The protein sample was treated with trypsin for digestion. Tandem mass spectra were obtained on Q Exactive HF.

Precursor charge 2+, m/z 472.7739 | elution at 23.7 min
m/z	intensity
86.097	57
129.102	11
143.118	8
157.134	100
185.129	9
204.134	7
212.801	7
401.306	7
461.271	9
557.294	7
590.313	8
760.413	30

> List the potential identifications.
ALGLEKEGK
ID confidence: 0.99
Also possible: -

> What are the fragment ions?
86.097 is imm. L/I, 129.102 is y1-18, 157.134 is a2, 185.129 is b2, 204.134 is y2, 461.271 is y4, 590.313 is y5, 760.413 is y7

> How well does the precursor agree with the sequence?
The m/z calculates to 472.7742, so the error is -0.6 ppm.